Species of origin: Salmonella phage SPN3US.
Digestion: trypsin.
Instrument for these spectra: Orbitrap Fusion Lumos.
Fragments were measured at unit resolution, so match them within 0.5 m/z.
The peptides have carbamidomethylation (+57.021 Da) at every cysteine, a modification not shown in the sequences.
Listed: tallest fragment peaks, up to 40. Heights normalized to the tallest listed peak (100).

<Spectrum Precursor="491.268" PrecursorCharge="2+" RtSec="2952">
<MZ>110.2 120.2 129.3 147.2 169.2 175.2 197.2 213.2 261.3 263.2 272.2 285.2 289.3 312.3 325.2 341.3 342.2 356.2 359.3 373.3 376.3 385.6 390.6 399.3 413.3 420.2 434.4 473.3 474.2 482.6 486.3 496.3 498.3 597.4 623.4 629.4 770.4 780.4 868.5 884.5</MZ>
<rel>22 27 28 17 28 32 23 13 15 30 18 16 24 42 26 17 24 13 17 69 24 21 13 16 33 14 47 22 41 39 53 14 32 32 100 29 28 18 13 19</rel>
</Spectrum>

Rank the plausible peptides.
NPFHIPTR (prob. 99%)

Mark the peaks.
y5 at 623.4, y3 at 373.3, y4 at 486.3, y7²⁺ at 434.4, y5²⁺ at 312.3, p-H2O²⁺ at 482.6, y1 at 175.2, y6 at 770.4, imm(F) at 120.2, b3-NH3 at 342.2, imm(H) at 110.2, b3 at 359.3, b3-H2O at 341.3, b4 at 496.3, y3-NH3 at 356.2

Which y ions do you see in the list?
y1, y3, y4, y5, y6 and y7.

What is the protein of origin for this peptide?
Uncharacterized protein (SPN3US_0169, G5DER2), residues 1344 to 1351.

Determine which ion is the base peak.
For m/z 623.4, the assignment is y5: the last 5 residues (HIPTR), charge 1+.